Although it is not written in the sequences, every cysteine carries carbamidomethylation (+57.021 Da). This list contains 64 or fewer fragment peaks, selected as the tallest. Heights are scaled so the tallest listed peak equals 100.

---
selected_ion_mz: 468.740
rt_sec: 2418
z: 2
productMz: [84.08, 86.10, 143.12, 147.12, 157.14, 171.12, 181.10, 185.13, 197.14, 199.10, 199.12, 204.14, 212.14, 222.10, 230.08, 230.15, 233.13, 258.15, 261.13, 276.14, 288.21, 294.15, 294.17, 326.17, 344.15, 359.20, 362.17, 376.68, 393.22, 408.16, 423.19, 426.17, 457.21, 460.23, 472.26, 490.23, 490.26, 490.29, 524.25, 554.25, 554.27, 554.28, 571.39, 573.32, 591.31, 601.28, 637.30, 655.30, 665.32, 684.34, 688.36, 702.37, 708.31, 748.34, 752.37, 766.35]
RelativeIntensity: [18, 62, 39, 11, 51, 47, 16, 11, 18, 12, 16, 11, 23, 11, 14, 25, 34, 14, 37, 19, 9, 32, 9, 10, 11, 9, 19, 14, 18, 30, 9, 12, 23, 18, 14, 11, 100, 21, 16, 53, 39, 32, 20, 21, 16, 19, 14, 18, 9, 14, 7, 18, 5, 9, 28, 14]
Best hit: AIPTPYM(ox)K (confidence 98%)
Mods: oxidation on M7; Elemental formula: C43H69N9O12S; Intensity explained: 34%; Backbone bonds with an ion: 5 of 7; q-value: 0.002; Taxon: Helicobacter pylori; Observed mass: 935.465 Da
Ions assigned:
490.26	y4-64
157.14	a2
554.27	y4
294.15	y2
752.37	y6
230.15	y2-64
457.21	y3
362.17	TPY internal
460.23	precursor-17^2
655.30	y5
591.31	y5-64
637.30	y5-18
376.68	y6^2
185.13	b2
688.36	y6-64

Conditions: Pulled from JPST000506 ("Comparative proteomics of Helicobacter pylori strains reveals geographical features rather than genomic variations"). Sample details: organism: Helicobacter pylori. The peptides come from proteins digested with trypsin.